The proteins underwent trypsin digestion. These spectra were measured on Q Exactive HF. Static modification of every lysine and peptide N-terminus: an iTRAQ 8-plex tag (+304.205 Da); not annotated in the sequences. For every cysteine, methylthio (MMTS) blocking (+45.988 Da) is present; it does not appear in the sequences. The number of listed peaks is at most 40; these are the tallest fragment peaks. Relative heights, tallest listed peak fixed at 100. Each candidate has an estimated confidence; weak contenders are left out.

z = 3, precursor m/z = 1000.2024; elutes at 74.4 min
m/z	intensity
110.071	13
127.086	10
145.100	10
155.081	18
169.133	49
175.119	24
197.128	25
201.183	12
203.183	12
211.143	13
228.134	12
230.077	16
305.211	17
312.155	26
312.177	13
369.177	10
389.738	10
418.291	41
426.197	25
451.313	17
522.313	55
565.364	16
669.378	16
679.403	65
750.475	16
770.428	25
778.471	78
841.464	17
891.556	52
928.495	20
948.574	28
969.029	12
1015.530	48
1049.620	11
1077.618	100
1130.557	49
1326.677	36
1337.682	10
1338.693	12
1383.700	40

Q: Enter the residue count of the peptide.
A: It has 25 residues.

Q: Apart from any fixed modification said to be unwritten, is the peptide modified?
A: Negative.

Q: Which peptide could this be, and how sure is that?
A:
- IFNVLGEPVDNLGPVDSSATFPIHR (confidence 99%)

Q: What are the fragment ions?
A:
y1 175.119
y2 312.177
y4 522.313
y5 669.378
y6 770.428
y7 841.464
y8 928.495
y9 1015.530
y10 1130.557
y12 1326.677
y13 1383.700
b1 418.291
b2 565.364
b3 679.403
b4 778.471
b5 891.556
b6 948.574
b7 1077.618
a4 750.475
a7 1049.620
internal-GP-CO 127.086
internal-GP 155.081
internal-PV-CO 169.133
internal-PV 197.128
internal-PI 211.143
internal-NL 228.134
internal-DN 230.077
internal-PVD 312.155
internal-GPVD 369.177
internal-PVDN 426.197
imm H 110.071
cleaved tag 305.211